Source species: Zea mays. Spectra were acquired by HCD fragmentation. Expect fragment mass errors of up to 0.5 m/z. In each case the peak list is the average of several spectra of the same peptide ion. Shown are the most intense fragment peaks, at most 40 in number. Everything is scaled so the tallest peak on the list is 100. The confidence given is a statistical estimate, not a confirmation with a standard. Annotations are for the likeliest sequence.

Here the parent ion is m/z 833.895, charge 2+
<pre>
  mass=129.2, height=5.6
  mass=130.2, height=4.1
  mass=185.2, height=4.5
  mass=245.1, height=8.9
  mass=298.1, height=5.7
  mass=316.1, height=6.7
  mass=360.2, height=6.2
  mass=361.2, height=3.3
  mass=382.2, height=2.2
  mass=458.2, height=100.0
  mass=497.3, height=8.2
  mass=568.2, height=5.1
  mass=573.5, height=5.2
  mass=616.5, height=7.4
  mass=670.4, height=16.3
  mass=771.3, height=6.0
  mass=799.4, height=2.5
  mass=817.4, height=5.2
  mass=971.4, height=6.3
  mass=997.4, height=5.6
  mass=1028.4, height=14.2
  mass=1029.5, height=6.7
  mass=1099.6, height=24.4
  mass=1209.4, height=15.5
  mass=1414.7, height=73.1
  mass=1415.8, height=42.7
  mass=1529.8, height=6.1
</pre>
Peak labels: [(458.2, "y4"), (573.5, "y5 +D"), (670.4, "y6 +P"), (771.3, "y7 +T"), (971.4, "y9 +EA"), (1028.4, "y10 +G"), (1099.6, "y11 +A"), (1414.7, "y14 +PFA"), (1529.8, "y15 +D"), (497.3, "b4"), (568.2, "b5 +A"), (997.4, "b10"), (1209.4, "b12 +PD"), (1029.5, "y10 isotope"), (1415.8, "y14 isotope")]
Call: HDPFAAGEATPDPSVR (99%)
Calculated monoisotopic mass: 1665.7747 Da | Matched intensity: 84% | Order not shown by the fragments: P3-F4, E8-A9, P13-R16